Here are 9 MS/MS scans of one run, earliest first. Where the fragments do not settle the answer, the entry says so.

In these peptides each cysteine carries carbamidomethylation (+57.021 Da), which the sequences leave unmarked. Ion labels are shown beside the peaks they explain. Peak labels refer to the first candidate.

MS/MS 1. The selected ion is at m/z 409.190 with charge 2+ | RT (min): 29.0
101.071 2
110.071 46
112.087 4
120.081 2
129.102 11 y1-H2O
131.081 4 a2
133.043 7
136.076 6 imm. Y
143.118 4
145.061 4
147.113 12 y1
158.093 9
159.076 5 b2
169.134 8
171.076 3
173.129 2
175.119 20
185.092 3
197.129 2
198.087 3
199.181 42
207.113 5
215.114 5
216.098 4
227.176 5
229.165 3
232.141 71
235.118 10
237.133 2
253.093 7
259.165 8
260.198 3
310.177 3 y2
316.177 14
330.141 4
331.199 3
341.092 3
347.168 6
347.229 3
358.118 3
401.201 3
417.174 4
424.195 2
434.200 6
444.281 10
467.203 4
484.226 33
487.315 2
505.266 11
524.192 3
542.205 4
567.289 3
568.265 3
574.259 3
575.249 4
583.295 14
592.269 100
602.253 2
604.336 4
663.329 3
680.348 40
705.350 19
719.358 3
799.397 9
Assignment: TGEGYYK (prob. 0.75)

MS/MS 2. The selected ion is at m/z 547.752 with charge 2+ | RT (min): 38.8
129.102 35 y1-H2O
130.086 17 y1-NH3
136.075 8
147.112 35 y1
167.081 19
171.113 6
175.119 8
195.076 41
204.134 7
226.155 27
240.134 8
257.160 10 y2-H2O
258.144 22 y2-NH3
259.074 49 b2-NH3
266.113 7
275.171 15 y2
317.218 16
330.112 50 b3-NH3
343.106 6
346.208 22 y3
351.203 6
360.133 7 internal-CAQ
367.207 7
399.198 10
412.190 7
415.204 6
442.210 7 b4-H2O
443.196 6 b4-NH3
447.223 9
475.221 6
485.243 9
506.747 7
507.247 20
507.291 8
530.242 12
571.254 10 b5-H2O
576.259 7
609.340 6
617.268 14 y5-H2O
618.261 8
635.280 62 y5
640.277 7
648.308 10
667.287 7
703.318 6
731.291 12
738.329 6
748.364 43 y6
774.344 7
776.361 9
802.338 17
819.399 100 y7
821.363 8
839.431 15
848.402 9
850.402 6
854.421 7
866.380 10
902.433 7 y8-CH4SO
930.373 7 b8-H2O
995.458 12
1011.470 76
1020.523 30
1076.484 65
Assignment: QM[Oxidation]ALECAQK (prob. 0.99)

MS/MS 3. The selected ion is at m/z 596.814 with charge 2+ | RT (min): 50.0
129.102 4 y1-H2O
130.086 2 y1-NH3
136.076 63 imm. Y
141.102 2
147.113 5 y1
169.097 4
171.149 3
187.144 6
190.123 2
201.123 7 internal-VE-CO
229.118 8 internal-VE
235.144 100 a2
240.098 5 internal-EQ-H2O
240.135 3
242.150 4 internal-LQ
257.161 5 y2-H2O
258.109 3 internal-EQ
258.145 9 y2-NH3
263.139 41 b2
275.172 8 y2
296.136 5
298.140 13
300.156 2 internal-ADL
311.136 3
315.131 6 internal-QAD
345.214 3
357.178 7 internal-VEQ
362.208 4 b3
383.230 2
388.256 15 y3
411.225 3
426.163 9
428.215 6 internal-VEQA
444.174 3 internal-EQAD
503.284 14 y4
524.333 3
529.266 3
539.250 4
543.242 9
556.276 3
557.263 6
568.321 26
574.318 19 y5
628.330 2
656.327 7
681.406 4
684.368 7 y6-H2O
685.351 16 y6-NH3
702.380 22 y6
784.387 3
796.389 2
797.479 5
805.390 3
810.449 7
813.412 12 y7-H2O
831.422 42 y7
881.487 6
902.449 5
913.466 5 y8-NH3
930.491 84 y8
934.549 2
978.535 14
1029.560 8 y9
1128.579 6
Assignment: YVVEQADLQK (prob. 0.99)

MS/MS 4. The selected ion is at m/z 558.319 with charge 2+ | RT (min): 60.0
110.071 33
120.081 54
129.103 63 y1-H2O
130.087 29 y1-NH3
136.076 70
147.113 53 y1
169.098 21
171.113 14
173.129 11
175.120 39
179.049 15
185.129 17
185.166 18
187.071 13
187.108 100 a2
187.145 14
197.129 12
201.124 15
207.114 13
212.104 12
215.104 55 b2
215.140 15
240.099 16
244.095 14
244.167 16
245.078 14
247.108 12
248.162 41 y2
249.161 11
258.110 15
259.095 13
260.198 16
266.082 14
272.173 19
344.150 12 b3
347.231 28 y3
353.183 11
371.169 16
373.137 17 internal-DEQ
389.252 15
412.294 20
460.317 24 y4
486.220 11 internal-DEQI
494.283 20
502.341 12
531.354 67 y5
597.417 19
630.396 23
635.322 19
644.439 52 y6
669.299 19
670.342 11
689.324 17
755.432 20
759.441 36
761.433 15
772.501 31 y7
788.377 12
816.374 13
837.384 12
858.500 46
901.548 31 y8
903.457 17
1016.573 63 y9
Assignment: VDEQIALVTK (prob. 0.99)

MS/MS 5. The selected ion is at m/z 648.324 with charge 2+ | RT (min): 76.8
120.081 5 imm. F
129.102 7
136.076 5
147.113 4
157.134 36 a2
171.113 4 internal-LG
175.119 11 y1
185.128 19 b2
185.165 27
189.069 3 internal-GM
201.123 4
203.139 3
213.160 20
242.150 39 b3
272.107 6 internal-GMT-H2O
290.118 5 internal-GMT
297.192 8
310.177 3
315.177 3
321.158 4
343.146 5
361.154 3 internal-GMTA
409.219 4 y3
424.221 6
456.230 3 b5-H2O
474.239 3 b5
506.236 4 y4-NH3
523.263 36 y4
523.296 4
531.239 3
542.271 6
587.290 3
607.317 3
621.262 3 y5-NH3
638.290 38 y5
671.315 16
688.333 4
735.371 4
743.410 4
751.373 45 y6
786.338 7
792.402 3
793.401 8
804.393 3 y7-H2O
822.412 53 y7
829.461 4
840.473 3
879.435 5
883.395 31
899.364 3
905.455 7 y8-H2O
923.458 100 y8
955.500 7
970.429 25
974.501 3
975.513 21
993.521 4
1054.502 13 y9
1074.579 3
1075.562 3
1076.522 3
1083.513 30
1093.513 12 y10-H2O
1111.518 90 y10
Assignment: ALGMTAIDNFSR (prob. 0.99)

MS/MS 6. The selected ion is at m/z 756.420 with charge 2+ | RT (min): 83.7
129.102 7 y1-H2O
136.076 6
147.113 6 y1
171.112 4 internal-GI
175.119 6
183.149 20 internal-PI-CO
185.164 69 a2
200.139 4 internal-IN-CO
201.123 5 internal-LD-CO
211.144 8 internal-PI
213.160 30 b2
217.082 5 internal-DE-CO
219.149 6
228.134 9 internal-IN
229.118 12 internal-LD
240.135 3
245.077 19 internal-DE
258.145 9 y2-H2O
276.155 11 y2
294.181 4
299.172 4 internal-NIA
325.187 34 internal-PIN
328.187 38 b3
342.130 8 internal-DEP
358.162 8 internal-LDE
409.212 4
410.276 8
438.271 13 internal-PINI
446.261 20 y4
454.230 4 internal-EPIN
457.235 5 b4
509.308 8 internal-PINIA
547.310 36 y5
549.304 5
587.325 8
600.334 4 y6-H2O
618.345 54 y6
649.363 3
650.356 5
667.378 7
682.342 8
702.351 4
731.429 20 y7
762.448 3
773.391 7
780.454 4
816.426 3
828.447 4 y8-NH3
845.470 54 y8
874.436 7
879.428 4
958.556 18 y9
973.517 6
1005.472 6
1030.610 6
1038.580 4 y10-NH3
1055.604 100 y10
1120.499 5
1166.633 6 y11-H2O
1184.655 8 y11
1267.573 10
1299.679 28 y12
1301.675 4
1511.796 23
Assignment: VLDEPINIATGIEK (prob. 0.99)
Likely co-fragmented peptide: VFFDMTADGQAVGR, 2+, precursor 757.36. Ions: 175.119 -> y1, 587.325 -> y6, 702.351 -> y7, 773.391 -> y8, 874.436 -> y9, 1005.472 -> y10, 1120.499 -> y11, 1267.573 -> y12

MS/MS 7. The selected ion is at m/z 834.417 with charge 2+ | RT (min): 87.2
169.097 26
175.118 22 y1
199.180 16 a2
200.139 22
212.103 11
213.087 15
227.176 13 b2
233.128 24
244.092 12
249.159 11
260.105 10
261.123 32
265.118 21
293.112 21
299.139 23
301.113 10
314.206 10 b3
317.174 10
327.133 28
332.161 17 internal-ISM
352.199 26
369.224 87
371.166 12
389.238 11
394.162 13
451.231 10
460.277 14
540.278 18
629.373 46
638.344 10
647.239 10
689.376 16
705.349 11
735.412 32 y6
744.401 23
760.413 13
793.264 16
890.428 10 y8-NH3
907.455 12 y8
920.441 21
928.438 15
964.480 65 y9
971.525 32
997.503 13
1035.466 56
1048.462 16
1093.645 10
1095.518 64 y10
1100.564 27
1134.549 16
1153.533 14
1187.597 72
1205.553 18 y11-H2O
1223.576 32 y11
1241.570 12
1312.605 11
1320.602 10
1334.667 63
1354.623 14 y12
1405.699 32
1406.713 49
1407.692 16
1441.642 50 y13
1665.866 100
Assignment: LISMQMGGDLGQVYR (prob. 0.99)

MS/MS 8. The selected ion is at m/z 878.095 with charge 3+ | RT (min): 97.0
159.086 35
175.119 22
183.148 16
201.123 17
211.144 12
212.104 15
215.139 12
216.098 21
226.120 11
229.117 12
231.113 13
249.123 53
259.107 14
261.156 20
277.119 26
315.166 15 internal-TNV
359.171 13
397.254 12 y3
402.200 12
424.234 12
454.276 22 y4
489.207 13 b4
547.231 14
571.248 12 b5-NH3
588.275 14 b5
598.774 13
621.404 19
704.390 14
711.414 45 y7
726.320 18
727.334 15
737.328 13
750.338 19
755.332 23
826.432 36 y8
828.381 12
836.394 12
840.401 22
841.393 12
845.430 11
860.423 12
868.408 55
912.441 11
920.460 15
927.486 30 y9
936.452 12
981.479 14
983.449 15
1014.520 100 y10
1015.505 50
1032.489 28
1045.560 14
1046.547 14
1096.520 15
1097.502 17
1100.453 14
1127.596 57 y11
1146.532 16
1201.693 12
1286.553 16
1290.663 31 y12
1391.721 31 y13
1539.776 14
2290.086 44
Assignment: WSTNVYSQGAFTYISTDSGLGHIK (prob. 0.90)

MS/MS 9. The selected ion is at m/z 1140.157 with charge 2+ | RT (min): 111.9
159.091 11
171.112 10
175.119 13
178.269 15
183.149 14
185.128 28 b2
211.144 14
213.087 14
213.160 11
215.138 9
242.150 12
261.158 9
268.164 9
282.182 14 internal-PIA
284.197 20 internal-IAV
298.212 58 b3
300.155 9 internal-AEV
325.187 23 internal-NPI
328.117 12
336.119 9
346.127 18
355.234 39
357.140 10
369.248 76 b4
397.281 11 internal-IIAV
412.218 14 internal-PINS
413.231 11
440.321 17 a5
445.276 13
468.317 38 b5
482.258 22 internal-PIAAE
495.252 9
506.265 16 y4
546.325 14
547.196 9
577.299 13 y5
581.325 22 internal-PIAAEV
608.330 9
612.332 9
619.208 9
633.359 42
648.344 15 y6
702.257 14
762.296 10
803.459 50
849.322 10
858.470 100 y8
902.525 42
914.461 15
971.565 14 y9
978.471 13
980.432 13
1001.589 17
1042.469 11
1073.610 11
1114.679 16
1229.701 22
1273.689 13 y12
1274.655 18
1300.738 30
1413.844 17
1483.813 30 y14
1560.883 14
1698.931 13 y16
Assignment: AIIAVITNPINSTLPIAAEVMK (prob. 0.99)

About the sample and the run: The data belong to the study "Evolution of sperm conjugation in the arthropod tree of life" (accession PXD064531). The protease used was trypsin. MS/MS acquired on Orbitrap Fusion Lumos.